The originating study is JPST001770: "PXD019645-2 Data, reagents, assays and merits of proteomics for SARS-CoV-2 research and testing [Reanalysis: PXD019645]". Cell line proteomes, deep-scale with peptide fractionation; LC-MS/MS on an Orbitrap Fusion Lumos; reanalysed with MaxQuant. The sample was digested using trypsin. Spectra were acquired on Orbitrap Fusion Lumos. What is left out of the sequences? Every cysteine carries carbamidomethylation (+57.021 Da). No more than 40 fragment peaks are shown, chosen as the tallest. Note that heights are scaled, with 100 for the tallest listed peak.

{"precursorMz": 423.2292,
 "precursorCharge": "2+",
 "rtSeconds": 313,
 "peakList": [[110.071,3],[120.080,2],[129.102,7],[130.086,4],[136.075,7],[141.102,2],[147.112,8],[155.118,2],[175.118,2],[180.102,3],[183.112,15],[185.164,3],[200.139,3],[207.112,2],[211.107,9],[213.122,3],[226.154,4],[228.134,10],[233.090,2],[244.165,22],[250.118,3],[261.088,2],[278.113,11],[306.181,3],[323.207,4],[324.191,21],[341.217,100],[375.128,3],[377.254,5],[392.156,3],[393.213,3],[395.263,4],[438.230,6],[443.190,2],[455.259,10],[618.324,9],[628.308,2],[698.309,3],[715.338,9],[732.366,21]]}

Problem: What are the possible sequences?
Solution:
1) LNYNPPK | confident

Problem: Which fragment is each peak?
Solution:
341.217 y3+
244.165 y2+
324.191 y3-NH3+
732.366 y6+
278.113 int. NY
228.134 b2+
455.259 y4+
211.107 b2-NH3+
715.338 y6-NH3+
618.324 y5+
147.112 y1+
129.102 y1-H2O+
136.075 immonium Y
438.230 y4-NH3+
323.207 y3-H2O+
130.086 y1-NH3+
226.154 y2-H2O+
392.156 int. NYN
250.118 int. NY-CO
200.139 a2+

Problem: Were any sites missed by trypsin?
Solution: Count: 0.

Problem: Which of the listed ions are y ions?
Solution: y1, y2, y3, y4, y5 and y6.